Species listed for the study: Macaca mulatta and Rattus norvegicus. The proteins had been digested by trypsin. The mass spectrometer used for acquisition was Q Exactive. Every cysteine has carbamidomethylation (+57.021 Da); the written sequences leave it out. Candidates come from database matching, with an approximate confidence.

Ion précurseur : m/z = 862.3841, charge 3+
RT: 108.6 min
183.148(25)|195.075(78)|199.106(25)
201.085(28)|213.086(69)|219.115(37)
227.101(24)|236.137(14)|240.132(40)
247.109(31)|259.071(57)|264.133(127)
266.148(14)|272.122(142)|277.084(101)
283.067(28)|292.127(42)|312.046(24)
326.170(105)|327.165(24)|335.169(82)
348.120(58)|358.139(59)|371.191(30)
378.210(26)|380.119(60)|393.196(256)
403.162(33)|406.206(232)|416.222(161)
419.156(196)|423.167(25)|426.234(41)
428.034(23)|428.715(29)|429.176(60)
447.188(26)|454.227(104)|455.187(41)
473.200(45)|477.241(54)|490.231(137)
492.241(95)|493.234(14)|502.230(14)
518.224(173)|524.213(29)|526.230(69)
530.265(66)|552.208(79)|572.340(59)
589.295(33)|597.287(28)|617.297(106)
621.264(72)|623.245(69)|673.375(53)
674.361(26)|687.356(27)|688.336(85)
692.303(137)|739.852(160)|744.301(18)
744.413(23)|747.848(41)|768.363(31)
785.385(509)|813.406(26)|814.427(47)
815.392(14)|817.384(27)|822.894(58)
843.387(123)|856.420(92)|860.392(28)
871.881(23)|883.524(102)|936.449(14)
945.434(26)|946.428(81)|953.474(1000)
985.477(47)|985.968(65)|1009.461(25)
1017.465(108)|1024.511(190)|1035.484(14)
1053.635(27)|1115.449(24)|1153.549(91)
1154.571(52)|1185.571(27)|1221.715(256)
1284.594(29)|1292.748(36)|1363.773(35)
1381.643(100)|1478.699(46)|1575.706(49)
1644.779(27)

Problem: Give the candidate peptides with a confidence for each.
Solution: AAEM[Oxidation]VPDLPS[Phospho]PPMEAPAPASNPSGR [99%]

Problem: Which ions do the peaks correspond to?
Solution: 953.474 (y10) | 785.385 (y8) | 393.196 (y8^2) | 419.156 (b4) | 1024.511 (y11) | 518.224 (b5) | 416.222 (y4) | 739.852 (y15^2) | 272.122 (b3) | 490.231 (a5) | 843.387 (b8) | 617.297 (y6) | 326.170 (PDL internal) | 454.227 (b5-64) | 277.084 (EM[Oxidation] internal) | 1381.643 (y14) | 856.420 (y9) | 1153.549 (y12) | 688.336 (y7) | 526.230 (PPMEA internal) | 213.086 (PD internal) | 530.265 (y5) | 429.176 (PMEA internal) | 358.139 (PME internal) | 348.120 (AEM[Oxidation] internal) | 822.894 (y17-98^2) | 259.071 (EM[Oxidation]-18 internal) | 477.241 (y10^2) | 985.477 (y20-98^2) | 1478.699 (y15) | 240.132 (APA internal) | 219.115 (M[Oxidation]V-28 internal) | 247.109 (M[Oxidation]V internal) | 768.363 (y8-17) | 1284.594 (y13) | 428.715 (y9^2) | 201.085 (AE internal) | 1644.779 (y17-98) | 447.188 (AEM[Oxidation]V internal) | 1009.461 (b10-98) | 327.165 (APAS internal) | 871.881 (y17^2) | 815.392 (a8) | 266.148 (PAP internal) | 936.449 (y10-17)

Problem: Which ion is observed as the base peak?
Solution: The ion y10 accounts for m/z 953.474: the last 10 residues (PAPASNPSGR), charge 1+.

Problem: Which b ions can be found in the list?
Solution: b3, b4, b5 and b8.

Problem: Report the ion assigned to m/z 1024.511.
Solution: m/z 1024.511 = y11; the last 11 residues (APAPASNPSGR), charge 1+.